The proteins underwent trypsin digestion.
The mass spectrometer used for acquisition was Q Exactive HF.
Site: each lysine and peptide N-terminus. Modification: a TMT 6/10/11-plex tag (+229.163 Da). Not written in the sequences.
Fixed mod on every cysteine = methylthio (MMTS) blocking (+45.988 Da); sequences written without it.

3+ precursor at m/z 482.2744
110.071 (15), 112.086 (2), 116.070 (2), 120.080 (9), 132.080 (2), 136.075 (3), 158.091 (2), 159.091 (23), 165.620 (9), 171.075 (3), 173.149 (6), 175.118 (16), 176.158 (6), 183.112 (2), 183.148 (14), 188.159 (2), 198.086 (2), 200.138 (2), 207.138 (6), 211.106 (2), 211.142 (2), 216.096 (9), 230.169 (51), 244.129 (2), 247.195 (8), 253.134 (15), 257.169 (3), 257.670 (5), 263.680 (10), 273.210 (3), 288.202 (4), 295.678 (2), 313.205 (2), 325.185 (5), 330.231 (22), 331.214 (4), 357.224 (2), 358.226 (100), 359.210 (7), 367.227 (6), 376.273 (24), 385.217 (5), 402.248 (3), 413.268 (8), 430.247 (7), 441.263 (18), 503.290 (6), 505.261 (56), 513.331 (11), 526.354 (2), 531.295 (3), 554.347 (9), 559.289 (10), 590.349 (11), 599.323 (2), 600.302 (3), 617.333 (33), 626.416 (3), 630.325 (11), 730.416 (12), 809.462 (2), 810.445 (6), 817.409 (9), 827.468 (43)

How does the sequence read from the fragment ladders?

Since the precursor at m/z 482.2744 has charge 3+, its neutral mass is 1443.801 Da.

y series, reading in from the C-terminus, initial value water plus a proton (19.018):
y1 175.118: +156.100 = R
y2 288.202: +113.084 = L/I
y3 402.248: +114.046 = N
y4 503.290: +101.042 = T
y5 617.333: +114.043 = N
y6 730.416: +113.083 = L/I
y7 827.468: +97.052 = P
Remaining mass between the last y ion and MH+: 617.34 = a gap that this step does not resolve

b-ion ladder, read starting at the N-terminus, from a single proton (1.007):
b1 358.226: +357.219 = Q with the terminal +229.16
b2 505.261: +147.035 = M(+15.99)

The complement of y 827.468 lies 113.09 from b 505.261: L/I

The matching sequence is QM(ox)LPLNTNIR, which has a calculated mass of 1443.807 Da. These steps cannot tell L from I.

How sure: firm
Interpreted peaks:
m/z 112.086: immonium R-NH3
m/z 158.091: y1-NH3
m/z 175.118: y1
m/z 183.148: int LP-CO
m/z 198.086: int NT-H2O
m/z 211.142: int LP
m/z 216.096: int NT
m/z 230.169: cleaved tag
m/z 288.202: y2
m/z 325.185: int PLN
m/z 330.231: a1
m/z 358.226: b1
m/z 385.217: y3-NH3
m/z 402.248: y3
m/z 441.263: b2-CH4SO
m/z 503.290: y4
m/z 505.261: b2
m/z 554.347: b3-CH4SO
m/z 590.349: a3
m/z 599.323: y5-H2O
m/z 600.302: y5-NH3
m/z 617.333: y5
m/z 730.416: y6
m/z 809.462: y7-H2O
m/z 810.445: y7-NH3
m/z 827.468: y7